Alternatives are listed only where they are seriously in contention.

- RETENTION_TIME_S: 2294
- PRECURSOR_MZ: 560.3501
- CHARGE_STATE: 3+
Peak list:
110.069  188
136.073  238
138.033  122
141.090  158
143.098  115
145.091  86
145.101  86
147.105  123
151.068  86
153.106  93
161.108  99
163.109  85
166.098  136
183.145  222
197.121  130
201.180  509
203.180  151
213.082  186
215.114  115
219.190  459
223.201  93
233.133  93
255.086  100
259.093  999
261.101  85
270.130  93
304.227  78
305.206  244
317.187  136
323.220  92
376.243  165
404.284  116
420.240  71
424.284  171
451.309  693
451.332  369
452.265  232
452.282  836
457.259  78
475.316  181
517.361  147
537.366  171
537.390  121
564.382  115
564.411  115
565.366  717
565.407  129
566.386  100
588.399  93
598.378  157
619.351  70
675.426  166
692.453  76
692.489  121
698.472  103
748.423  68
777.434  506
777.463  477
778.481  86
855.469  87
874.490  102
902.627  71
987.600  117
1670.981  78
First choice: (itraq8)-FLPDPIQIK(itraq8)
Conf.: confident
Intensity explained: 24%
Observed mass: 1678.028 Da
Stretches of unproven order: P3-D4, I8-K9
Annotated peaks:
a1: 424.28
b1: 452.28
a2: 537.37
y2: 564.41
b2: 565.37
y3-NH3: 675.43
y3: 692.45
b4: 777.43
b5: 874.49
b6: 987.60

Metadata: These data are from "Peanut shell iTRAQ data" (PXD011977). Sample source (organism): Arachis hypogaea. Sample details: run type: fraction series; material: shell; extract: high-pH reversed-phase peptide fraction; itraq channels: mixed treatment conditions. Digestion was done with trypsin. The mass spectrometer used for acquisition was TripleTOF 5600.